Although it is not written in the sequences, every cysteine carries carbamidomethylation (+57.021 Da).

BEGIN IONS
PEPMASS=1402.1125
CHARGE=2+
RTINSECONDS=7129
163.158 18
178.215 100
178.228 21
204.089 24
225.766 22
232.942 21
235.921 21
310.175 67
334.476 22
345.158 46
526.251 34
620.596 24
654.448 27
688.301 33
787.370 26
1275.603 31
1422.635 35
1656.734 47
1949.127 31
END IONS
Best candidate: MVNVEDVAECPHFSSFADELTDYK (90%)
Modifications: only the fixed ones | Calculated mass: 2802.2153 Da | Bond coverage: 7 of 23 | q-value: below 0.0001 | Organism: Homo sapiens
Labelled peaks: y2 +YK (310.175), y4 +TD (526.251), y12 (1422.635), y14 +PH (1656.734), b3 +MVN (345.158), b6 +VED (688.301), b7 +V (787.370)

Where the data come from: The analysed material came from Homo sapiens. Sample details: material: retinal pigment epithelium, organelle-enriched fraction; clinical group: early AMD (Minnesota Grading System stage 2). Enzyme used for proteolysis: trypsin. Note that the instrument was Orbitrap Fusion Lumos.